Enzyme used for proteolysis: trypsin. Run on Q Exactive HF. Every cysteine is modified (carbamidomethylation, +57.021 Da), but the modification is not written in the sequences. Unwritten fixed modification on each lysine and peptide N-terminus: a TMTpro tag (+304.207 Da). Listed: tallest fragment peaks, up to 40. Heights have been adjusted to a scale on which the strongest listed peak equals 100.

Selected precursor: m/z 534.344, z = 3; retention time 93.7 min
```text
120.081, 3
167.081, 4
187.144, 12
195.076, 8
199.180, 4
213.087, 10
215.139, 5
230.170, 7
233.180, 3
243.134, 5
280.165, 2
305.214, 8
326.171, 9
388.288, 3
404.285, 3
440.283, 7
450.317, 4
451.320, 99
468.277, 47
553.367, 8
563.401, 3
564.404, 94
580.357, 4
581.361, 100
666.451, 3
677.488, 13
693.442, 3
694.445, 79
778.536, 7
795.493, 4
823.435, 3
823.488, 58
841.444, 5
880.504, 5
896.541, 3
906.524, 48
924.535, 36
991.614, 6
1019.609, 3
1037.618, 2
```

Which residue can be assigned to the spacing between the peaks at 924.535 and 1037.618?
The peaks are 113.083 apart, matching leucine or isoleucine (L/I) with residue mass 113.084.

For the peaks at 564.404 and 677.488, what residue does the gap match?
The gap comes to 113.084. The residue that fits is leucine or isoleucine (L/I), residue mass 113.084.

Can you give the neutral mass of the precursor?
Neutral mass: 1600.010 Da; formula: (m/z − 1.00728) × 3.

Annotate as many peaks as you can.
451.320,y1 +K
564.404,y2 +L
677.488,y3 +L
778.536,y4 +T
468.277,b1 +Y
581.361,b2 +I
694.445,b3 +L
823.488,b4 +E
924.535,b5 +T
1037.618,b6 +L
906.524,b5-H2O
1019.609,b6-H2O
440.283,a1
553.367,a2
666.451,a3
795.493,a4
896.541,a5
187.144,int. TL-CO
215.139,int. TL
243.134,int. LE
305.214,tag ion

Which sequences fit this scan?
YILETLLK 99%

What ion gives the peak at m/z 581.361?
m/z 581.361 is identified as b2, representing the first 2 residues (YI), charge 1+.